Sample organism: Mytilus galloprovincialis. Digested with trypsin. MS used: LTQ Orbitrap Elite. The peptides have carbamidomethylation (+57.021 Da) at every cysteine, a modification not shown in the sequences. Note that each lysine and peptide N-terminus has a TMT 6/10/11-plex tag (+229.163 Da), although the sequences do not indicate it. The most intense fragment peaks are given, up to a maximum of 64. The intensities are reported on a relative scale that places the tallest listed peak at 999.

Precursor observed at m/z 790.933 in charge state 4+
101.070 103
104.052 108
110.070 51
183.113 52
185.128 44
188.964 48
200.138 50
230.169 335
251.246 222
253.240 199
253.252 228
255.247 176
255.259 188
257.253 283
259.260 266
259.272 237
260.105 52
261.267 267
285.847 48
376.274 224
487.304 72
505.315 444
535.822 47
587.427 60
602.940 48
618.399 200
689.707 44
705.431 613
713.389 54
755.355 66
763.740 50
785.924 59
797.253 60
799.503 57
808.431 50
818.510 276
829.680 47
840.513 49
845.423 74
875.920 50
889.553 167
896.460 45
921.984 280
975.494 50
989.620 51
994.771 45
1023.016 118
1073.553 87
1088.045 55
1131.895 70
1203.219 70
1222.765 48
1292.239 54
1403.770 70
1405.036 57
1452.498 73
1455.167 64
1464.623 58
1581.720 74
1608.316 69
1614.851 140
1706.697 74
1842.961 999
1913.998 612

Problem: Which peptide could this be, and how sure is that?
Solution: KPDRDEWGTALDAMQVALSLEK
Conf.: 99%
Lower-ranked matches: none

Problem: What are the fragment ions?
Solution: y1 = 376.274; y2 = 505.315; y3 = 618.399; y4 = 705.431; y5 = 818.510; y6 = 889.553; b1 = 587.427; b3 = 799.503; b5²⁺ = 535.822; b10 = 1614.851; b12 = 1842.961; b12²⁺ = 921.984; b13 = 1913.998; b14²⁺ = 1023.016; y2-H2O = 487.304; internal-AL = 185.128; internal-MQ = 260.105; imm Q = 101.070; imm M = 104.052; cleaved tag = 230.169